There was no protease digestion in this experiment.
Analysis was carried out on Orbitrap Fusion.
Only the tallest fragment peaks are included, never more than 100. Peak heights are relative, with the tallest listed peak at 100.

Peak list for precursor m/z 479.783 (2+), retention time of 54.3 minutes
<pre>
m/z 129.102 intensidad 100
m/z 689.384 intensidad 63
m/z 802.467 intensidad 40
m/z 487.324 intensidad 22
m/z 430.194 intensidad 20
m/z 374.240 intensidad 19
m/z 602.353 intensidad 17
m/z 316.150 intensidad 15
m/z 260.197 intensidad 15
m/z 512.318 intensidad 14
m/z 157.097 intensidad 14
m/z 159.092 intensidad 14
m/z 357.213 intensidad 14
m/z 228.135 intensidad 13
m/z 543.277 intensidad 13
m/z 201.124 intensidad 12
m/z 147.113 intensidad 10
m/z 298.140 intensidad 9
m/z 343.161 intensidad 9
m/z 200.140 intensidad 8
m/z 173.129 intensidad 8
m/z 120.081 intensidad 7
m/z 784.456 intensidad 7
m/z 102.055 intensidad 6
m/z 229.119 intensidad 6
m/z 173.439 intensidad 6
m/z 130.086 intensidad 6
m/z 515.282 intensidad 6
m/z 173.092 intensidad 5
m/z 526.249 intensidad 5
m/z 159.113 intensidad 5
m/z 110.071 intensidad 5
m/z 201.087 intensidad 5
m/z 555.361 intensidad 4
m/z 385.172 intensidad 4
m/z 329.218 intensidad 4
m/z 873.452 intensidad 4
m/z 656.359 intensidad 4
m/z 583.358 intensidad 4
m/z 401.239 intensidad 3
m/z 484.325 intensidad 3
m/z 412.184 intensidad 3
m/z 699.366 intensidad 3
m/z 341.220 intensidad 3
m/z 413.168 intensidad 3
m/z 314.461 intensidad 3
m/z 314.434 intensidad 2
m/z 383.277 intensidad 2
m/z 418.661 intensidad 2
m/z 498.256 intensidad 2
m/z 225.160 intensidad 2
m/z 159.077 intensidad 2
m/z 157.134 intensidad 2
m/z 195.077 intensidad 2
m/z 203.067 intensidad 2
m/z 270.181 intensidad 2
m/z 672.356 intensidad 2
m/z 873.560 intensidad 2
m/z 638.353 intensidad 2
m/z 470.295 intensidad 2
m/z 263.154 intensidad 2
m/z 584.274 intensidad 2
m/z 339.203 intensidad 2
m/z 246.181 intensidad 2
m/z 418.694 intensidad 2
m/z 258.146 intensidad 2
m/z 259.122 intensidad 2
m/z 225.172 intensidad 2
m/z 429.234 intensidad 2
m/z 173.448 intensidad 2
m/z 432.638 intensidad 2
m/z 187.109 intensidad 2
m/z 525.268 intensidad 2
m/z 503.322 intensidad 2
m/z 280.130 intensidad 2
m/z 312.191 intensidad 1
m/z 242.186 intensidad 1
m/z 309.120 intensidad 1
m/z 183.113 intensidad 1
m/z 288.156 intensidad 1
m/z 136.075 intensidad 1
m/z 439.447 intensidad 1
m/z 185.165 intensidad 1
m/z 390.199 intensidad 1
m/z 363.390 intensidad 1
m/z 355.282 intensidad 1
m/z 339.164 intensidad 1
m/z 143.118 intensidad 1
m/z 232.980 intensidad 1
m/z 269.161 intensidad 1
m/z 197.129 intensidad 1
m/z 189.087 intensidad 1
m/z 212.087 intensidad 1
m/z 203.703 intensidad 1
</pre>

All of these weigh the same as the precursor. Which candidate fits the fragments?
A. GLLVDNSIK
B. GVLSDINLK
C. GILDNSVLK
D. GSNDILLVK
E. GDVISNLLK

B; GVLSDINLK. The number of matched b and y ions is 3 for A, 11 for B, 3 for C, 2 for D and 4 for E.

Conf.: very high, 99%
What each peak is:
129.102 a2
130.086 y1-NH3
147.113 y1
157.097 b2
173.129 int(LS-CO)
183.113 int(LS-H2O)
200.140 int(IN-CO)
201.124 int(LS)
203.067 int(SD)
228.135 int(IN)
229.119 int(DI)
242.186 a3
260.197 y2
270.181 b3
298.140 int(LSD-H2O)
316.150 int(LSD)
329.218 a4
339.203 b4-H2O
341.220 int(INL)
343.161 int(DIN)
357.213 b4
374.240 y3
429.234 int(LSDI)
430.194 int(SDIN)
470.295 y4-NH3
487.324 y4
602.353 y5
672.356 y6-NH3
689.384 y6
699.366 b7
784.456 y7-H2O
802.467 y7